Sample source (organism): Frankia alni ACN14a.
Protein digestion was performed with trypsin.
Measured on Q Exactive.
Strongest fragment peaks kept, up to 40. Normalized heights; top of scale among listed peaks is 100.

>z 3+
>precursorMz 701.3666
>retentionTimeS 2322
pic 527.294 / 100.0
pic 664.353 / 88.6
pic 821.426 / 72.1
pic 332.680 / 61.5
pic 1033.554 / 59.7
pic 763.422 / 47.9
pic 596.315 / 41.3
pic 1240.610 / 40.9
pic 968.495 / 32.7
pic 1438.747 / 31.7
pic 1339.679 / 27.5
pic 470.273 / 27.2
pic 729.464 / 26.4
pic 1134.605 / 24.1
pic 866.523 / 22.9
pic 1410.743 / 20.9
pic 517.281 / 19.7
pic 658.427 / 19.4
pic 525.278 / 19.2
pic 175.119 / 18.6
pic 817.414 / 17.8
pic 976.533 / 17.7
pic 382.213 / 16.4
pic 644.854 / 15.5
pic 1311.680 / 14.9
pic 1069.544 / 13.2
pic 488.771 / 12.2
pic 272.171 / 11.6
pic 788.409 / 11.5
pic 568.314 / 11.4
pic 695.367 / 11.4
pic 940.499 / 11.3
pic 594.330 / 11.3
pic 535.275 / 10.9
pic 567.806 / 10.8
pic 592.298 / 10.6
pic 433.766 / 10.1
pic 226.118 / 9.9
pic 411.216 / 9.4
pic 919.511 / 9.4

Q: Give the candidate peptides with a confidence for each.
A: [-17.0265]-QGSLRAPQFTGGGVVHGPTPR (high)

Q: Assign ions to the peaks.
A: 175.119 y1+; 226.118 int. PQ; 272.171 y2+; 332.680 y6++; 382.213 y7++; 411.216 b8++; 470.273 y4+; 488.771 y10++; 517.281 y11++; 525.278 b5+; 527.294 y5+; 535.275 b10++; 567.806 y12++; 592.298 b12++; 596.315 b6+; 664.353 y6+; 695.367 p-H2O+++; 763.422 y7+; 788.409 b16++; 821.426 b8+; 919.511 y9+; 940.499 a9+; 968.495 b9+; 976.533 y10+; 1033.554 y11+; 1069.544 b10+; 1134.605 y12+; 1240.610 b13+; 1311.680 a14+; 1339.679 b14+; 1410.743 a15+; 1438.747 b15+

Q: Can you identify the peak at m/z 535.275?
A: That peak, m/z 535.275, is b10++: the first 10 residues (QGSLRAPQFT), charge 2+.

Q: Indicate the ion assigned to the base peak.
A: What appears at m/z 527.294 is y5+, namely the last 5 residues (GPTPR), charge 1+.

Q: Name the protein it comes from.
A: Large ribosomal subunit protein uL4 (rplD, Q0RRS0), residues 89 to 109.

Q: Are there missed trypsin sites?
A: 1: after R5.